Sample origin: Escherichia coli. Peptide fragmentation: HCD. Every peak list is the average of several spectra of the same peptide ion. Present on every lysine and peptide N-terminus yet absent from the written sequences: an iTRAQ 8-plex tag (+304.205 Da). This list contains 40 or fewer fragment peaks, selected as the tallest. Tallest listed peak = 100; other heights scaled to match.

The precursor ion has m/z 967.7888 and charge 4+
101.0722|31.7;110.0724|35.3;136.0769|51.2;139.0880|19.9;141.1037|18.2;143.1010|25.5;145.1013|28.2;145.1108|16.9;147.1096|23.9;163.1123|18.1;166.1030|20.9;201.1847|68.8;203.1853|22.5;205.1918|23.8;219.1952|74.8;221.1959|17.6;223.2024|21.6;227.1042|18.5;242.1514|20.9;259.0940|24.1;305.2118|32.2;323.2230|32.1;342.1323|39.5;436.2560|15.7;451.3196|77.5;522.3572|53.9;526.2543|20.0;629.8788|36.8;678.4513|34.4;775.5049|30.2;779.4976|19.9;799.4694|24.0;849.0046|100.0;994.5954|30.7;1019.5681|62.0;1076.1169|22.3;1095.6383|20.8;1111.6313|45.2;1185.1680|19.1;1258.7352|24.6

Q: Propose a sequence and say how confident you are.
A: MQYVKPELVPEDLAFLQYTGGTTGVAK
Confidence: 98%

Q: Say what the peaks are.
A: 101.07 -> Q immonium, 136.08 -> Y immonium, 227.10 -> int PE, 242.15 -> int LQ, 305.21 -> tag ion, 342.13 -> int PED, 436.26 -> b1, 451.32 -> y1, 522.36 -> y2, 526.25 -> int PEDLA, 629.88 -> b5++, 678.45 -> y4, 779.50 -> y5, 799.47 -> b8++, 849.00 -> b9++, 994.60 -> y8, 1019.57 -> b12++, 1076.12 -> b13++, 1095.64 -> y9, 1111.63 -> b14++, 1185.17 -> b15++, 1258.74 -> b5

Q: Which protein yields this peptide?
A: Long-chain-fatty-acid--CoA ligase (fadD, P69451), residues 196 to 222.